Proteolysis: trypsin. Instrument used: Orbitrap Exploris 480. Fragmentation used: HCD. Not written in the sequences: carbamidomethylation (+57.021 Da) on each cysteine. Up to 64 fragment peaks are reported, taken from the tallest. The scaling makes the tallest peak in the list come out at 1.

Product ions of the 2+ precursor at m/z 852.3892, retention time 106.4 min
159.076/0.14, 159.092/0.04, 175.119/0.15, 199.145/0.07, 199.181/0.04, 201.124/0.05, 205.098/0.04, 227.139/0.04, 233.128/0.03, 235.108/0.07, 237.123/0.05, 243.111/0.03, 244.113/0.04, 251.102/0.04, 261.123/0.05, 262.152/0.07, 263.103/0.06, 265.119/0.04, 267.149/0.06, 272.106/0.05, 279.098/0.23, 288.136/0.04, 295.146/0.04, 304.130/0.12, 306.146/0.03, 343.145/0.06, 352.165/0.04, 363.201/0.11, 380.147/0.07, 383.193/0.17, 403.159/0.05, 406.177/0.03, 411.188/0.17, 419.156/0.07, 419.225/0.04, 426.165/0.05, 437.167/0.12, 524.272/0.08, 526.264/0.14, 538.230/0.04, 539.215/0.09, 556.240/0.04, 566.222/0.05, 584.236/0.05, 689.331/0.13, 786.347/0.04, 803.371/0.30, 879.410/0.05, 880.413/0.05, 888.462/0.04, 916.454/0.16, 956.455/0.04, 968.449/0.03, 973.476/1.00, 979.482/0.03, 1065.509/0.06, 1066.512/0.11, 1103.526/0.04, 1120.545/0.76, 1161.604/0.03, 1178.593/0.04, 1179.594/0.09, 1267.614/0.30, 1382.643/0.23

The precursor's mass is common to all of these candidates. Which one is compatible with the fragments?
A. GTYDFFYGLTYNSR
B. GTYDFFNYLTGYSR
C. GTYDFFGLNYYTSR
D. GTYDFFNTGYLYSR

C
The number of matched b and y ions is 9 for A, 9 for B, 14 for C and 9 for D.

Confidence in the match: 99%
What each peak is: 159.076 = b2 | 175.119 = y1 | 205.098 = int(FG) | 235.108 = int(DF-CO) | 237.123 = int(TY-CO) | 251.102 = int(YD-CO) | 262.152 = y2 | 263.103 = int(DF) | 265.119 = int(TY) | 267.149 = int(FF-CO) | 279.098 = int(YD) | 295.146 = int(FF) | 304.130 = b3-H2O | 352.165 = int(FFG) | 363.201 = y3 | 380.147 = int(TYD) | 419.156 = b4-H2O | 426.165 = int(YDF) | 437.167 = b4 | 526.264 = y4 | 556.240 = a5 | 566.222 = b5-H2O | 584.236 = b5 | 689.331 = y5 | 786.347 = y6-NH3 | 803.371 = y6 | 916.454 = y7 | 956.455 = y8-NH3 | 973.476 = y8 | 1103.526 = y9-NH3 | 1120.545 = y9 | 1267.614 = y10 | 1382.643 = y11